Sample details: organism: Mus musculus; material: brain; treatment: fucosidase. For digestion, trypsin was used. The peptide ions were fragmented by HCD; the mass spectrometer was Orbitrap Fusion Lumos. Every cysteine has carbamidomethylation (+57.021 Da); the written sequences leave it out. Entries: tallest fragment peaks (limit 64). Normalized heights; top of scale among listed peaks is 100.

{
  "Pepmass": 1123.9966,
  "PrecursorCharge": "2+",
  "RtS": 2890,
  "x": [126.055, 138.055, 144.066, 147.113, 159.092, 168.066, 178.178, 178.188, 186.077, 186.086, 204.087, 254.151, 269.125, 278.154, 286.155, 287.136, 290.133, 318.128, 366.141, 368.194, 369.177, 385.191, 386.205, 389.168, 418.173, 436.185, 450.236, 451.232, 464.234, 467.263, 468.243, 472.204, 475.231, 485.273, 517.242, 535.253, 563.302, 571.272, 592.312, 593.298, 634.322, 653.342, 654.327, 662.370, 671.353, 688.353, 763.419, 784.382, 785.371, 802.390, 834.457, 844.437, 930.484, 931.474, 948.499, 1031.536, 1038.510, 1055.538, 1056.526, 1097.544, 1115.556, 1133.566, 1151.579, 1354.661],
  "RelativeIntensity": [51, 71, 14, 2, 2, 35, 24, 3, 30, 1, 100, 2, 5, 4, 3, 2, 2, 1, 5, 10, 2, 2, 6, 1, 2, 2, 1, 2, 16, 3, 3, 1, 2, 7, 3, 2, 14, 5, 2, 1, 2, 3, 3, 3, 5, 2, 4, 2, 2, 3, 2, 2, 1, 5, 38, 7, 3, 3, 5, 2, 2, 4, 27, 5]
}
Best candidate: N[Glycan:HexNAc4Hex3]ATVVWMK [high]
Chemical formula: C93H151N15O46S | Monoisotopic mass: 2245.9658 Da | Precursor error: +5.7 ppm | Measured neutral mass: 2245.979 Da | Residues the ladder does not order: none
Ions assigned: [(138.06, "HexNAc fragment"), (144.07, "HexNAc fragment"), (147.11, "y(1)"), (159.09, "Imm-W"), (168.07, "HexNAc-2H2O"), (186.08, "HexNAc-H2O"), (186.09, "b(2)"), (204.09, "HexNAc"), (269.13, "b(3)-H2O"), (278.15, "y(2)"), (286.16, "internal VW"), (287.14, "b(3)"), (290.13, "internal WM-CO"), (318.13, "internal WM"), (366.14, "HexHexNAc"), (368.19, "b(4)-H2O"), (369.18, "b(4)-NH3"), (386.21, "b(4)"), (464.23, "y(3)"), (467.26, "b(5)-H2O"), (468.24, "b(5)-NH3"), (485.27, "b(5)"), (563.30, "y(4)"), (653.34, "b(6)-H2O"), (654.33, "b(6)-NH3"), (662.37, "y(5)"), (671.35, "b(6)"), (763.42, "y(6)"), (784.38, "b(7)-H2O"), (785.37, "b(7)-NH3"), (802.39, "b(7)"), (834.46, "y(7)"), (948.50, "Y0"), (1151.58, "Y1"), (1354.66, "Y2")]